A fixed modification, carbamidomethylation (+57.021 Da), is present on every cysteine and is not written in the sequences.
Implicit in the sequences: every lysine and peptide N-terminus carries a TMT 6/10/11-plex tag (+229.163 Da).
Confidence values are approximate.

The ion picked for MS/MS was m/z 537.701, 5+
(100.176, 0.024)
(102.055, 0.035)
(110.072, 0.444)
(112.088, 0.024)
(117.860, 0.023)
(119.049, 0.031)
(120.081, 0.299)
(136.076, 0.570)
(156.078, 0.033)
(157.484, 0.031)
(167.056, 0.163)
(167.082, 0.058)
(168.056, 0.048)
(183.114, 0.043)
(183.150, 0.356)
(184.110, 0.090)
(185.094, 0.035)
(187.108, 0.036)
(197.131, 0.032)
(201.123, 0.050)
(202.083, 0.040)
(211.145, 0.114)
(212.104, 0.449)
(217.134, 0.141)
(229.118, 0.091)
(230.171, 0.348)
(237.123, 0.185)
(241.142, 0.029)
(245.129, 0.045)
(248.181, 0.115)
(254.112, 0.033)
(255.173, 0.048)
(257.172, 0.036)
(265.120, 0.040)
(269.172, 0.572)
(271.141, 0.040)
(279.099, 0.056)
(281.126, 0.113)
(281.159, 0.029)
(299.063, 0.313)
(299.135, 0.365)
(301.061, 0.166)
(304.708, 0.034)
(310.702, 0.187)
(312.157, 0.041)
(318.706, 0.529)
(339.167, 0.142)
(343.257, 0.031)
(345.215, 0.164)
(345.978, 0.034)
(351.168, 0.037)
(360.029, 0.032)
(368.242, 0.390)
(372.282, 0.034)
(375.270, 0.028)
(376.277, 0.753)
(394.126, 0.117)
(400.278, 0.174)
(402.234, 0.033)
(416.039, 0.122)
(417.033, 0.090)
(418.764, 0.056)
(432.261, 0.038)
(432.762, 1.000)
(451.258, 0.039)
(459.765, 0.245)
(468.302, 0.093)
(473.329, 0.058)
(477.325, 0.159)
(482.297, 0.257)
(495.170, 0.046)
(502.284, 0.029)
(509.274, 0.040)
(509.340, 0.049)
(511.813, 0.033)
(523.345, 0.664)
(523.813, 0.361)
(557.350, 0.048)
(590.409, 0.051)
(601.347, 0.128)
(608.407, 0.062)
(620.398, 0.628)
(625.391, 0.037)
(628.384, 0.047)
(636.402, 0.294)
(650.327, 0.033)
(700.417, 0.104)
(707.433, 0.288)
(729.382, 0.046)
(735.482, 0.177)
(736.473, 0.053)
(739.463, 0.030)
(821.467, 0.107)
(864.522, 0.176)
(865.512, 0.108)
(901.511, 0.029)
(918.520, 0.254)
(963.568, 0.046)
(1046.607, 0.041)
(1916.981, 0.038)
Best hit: GLHVVEVTYDDVPIPNSPFK
Probability correct: 99%
Modifications: only the fixed ones; Elemental formula: C119[13C]8H196N26[15N]2O35; Monoisotopic mass: 2683.4627 Da; Explained intensity: 80%; Source protein: Filamin-B (FLNB, O75369); Position in protein: 1300-1319; Organism: Homo sapiens; Precursor neutral mass: 2683.469 Da
Fragment assignments:
imm. E 102.055
imm. H 110.072
imm. F 120.081
imm. Y 136.076
int(SP-H2O) 167.082
int(VT-H2O) 183.114
int(PI-CO) 183.150
int(PN-CO) 184.110
int(SP) 185.094
int(VP) 197.131
int(VT) 201.123
int(NS) 202.083
int(PI) 211.145
int(PN) 212.104
int(PF-CO) 217.134
int(VE) 229.118
tag ion 230.171
int(TY-CO) 237.123
int(PF) 245.129
int(TY) 265.120
b_3 2+ 269.172
int(YD) 279.099
int(PNS-H2O) 281.126
int(PNS) 299.135
y_3 2+ 310.702
int(DVP) 312.157
b_4 2+ 318.706
y_4-H2O 2+ 345.215
b_5 2+ 368.242
a_2 372.282
y_1 376.277
int(YDD) 394.126
b_2 400.278
y_5-H2O 2+ 402.234
b_6 2+ 432.762
y_6-NH3 2+ 451.258
y_6 2+ 459.765
b_7 2+ 482.297
int(TYDD) 495.170
int(PIPNS) 509.274
a_3 509.340
y_2 523.345
b_8-H2O 2+ 523.813
a_4 608.407
y_3 620.398
b_4 636.402
y_4 707.433
b_11 2+ 729.382
b_5 735.482
y_5 821.467
b_6 864.522
y_6-NH3 901.511
y_6 918.520
b_7 963.568
b_8-H2O 1046.607

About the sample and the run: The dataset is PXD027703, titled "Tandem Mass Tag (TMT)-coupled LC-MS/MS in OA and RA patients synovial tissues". The sample analysed here came from Homo sapiens. Experimental condition: run type: fraction series; material: synovial tissue; mixed groups: rheumatoid arthritis pools and osteoarthritis pools; extract: high pH reversed-phase peptide fraction. The digest was prepared with trypsin. MS/MS on Q Exactive, fragmentation by HCD.